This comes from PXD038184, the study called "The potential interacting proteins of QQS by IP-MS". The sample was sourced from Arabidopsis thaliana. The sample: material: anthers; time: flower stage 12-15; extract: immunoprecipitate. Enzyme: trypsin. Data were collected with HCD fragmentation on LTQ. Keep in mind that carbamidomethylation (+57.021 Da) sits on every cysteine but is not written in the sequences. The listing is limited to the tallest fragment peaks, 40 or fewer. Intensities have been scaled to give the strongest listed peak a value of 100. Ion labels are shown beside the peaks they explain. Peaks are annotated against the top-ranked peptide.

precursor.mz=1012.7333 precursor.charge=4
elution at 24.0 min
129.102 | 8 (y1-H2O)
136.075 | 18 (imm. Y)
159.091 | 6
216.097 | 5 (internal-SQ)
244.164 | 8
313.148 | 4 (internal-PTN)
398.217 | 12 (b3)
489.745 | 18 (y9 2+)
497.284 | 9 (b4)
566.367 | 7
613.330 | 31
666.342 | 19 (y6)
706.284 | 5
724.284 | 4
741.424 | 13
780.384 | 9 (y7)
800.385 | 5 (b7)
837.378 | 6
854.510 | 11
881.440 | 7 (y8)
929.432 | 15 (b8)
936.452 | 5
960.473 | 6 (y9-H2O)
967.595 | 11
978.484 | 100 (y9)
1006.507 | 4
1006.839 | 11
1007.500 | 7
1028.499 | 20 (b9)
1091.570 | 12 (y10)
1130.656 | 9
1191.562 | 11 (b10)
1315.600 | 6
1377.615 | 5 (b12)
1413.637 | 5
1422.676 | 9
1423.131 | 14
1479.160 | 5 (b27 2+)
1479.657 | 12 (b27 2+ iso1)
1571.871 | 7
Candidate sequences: {"FIHVSTDEVYGETDEDALVGNHEASQLLPTNPYSATK": "probable"}
Elemental formula: C177H267N45O64
Calculated mass: 4046.9021 Da
Source protein: Trifunctional UDP-glucose 4,6-dehydratase/UDP-4-keto-6-deoxy-D-glucose 3,5-epimerase/UDP-4-keto-L-rhamnose-reductase RHM1 (RHM1, Q9SYM5)
Order not shown by the fragments: F1-H3, S5-D7, G11-E12, T13-L27, P32-K37